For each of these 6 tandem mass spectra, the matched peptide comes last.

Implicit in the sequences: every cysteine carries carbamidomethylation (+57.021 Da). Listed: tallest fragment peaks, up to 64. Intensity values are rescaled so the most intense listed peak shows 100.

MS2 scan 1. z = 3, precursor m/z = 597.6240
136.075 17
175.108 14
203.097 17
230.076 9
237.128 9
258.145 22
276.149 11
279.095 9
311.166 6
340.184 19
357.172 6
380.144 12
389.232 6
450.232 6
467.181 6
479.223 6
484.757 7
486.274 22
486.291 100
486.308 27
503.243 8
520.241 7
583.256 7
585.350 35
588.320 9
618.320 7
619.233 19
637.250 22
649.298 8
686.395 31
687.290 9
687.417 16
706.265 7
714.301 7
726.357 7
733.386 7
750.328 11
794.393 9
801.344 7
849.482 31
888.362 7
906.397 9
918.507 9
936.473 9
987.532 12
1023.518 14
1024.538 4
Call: TTYDSSLSSYTVPLEK
Confidence: 90%
PTMs: none
Share of listed intensity explained: 21%
Precursor neutral mass: 1789.850 Da
Marked peaks:
136.08 → immonium Y
203.10 → b2
276.15 → y2
279.10 → internal YD
389.23 → y3
585.35 → y5
686.40 → y6
1023.52 → y9

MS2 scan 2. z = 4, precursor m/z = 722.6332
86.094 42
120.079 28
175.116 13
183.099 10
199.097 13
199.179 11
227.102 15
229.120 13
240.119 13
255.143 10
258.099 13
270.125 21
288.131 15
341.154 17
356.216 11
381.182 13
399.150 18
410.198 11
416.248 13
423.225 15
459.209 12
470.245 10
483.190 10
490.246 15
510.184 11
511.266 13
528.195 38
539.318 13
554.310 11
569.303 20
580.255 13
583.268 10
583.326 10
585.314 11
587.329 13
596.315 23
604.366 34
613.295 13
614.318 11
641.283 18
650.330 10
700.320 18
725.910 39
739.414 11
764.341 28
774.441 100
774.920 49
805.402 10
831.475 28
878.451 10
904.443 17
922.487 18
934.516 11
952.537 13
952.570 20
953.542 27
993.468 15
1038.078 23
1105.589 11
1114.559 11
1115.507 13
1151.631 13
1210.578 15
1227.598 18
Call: LSVTWPEGDELLPNEVRPAGTPIGALR
Confidence: 90%
PTMs: none
Share of listed intensity explained: 35%
Precursor neutral mass: 2886.504 Da
Marked peaks:
86.09 → immonium L/I
175.12 → y1
528.20 → internal PEGDE
569.30 → b5-H2O
587.33 → b5
596.32 → internal PNEVR
604.37 → y12^2
641.28 → internal PEGDEL
725.91 → y14^2
774.44 → y15^2
952.57 → y10
1038.08 → y20^2
1227.60 → b11

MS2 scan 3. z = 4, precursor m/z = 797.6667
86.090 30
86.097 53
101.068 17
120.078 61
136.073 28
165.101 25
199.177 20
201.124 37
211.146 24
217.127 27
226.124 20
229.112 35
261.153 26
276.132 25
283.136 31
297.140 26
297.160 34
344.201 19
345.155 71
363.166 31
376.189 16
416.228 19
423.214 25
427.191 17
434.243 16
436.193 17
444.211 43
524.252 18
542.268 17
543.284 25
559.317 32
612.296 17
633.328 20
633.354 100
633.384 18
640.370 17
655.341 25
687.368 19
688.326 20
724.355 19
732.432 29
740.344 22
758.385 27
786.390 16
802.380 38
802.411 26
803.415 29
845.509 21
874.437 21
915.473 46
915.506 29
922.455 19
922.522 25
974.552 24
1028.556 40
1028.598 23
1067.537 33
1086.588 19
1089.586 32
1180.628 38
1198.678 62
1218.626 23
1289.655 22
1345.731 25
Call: FQSVPAQPGQTSPLLQYFGILLDQGQLNK
Confidence: 90%
PTMs: none
Share of listed intensity explained: 34%
Precursor neutral mass: 3186.638 Da
Marked peaks:
86.10 → immonium L/I
120.08 → immonium F
136.07 → immonium Y
261.15 → y2
276.13 → b2
283.14 → internal QPG
345.16 → b3-H2O
363.17 → b3
542.27 → b5-NH3
559.32 → y5
687.37 → y6
758.39 → b7
802.41 → y7
915.47 → y8
1028.56 → y9
1198.68 → y11
1345.73 → y12

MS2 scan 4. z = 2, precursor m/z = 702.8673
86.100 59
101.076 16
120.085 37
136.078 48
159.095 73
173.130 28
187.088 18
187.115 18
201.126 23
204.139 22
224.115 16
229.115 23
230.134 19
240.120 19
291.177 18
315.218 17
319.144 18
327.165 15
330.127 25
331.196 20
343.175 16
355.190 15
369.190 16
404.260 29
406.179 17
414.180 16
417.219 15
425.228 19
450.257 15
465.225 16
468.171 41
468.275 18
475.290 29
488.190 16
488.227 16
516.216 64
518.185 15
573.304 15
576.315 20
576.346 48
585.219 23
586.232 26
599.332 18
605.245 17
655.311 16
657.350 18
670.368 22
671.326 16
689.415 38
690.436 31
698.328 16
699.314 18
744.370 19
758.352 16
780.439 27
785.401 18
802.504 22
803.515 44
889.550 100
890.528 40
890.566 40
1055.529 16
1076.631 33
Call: [Gln->pyro-Glu]-QSMWSLLTALSGK
Confidence: 90%
PTMs: cyclisation to pyroglutamate on the N-terminus
Share of listed intensity explained: 27%
Precursor neutral mass: 1403.720 Da
Marked peaks:
86.10 → immonium L/I
159.10 → immonium W
204.14 → y2
404.26 → y4
475.29 → y5
576.35 → y6
585.22 → b5-H2O
689.42 → y7
802.50 → y8
889.55 → y9

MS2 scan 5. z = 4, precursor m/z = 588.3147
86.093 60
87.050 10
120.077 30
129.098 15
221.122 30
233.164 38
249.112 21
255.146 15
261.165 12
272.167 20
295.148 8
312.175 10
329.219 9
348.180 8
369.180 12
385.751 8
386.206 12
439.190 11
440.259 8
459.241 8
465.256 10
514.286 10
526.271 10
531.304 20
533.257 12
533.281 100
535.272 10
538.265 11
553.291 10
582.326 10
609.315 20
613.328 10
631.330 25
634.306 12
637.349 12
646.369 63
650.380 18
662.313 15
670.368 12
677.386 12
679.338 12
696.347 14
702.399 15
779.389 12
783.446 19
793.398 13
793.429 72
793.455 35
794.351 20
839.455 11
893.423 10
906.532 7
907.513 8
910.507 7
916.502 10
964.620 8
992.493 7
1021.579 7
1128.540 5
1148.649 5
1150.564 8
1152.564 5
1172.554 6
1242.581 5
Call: TFEGNLTTKPINGAIFIFNPR
Confidence: 90%
PTMs: none
Share of listed intensity explained: 28%
Precursor neutral mass: 2349.230 Da
Marked peaks:
255.15 → y2-NH3
272.17 → y2
533.28 → y4
646.37 → y5
662.31 → b6
793.43 → y6
906.53 → y7
992.49 → b9

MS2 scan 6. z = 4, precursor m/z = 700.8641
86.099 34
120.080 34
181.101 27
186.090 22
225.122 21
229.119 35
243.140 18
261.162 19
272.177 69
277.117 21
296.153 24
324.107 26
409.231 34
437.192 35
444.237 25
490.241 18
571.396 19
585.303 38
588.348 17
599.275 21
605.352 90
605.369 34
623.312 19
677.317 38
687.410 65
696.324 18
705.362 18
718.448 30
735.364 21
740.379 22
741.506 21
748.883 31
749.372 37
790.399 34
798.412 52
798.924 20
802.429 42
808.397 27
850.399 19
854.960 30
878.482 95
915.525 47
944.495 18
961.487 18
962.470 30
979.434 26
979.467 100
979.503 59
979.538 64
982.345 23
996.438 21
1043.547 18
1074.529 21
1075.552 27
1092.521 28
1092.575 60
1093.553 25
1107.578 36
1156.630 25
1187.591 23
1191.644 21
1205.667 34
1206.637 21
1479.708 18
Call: ELWHEINGLLVGFGQQTCLPVHPR
Confidence: 99%
PTMs: only the fixed ones
Share of listed intensity explained: 48%
Precursor neutral mass: 2799.427 Da
Marked peaks:
86.10 → immonium L/I
120.08 → immonium F
186.09 → internal GQ
225.12 → b2-H2O
243.14 → b2
272.18 → y2
409.23 → y3
490.24 → b8^2
605.35 → y5
677.32 → b5-H2O
718.45 → y6
740.38 → y13-NH3^2
748.88 → y13^2
790.40 → b6-H2O
798.41 → y14^2
808.40 → b6
854.96 → y15^2
878.48 → y7
961.49 → y8-H2O
962.47 → y8-NH3
979.47 → b8
979.50 → y8
1074.53 → b9-H2O
1107.58 → y9
1187.59 → b21-H2O^2
1479.71 → y13-NH3

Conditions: Taxon: Homo sapiens. Deep single-shot proteome profiling of a human induced pluripotent stem cell line using a two-meter monolithic silica C18 capillary column without prefractionation. There are no experimental groups; runs appear to be repeated analyses of three samples. Digestion: trypsin. Spectra from TripleTOF 5600.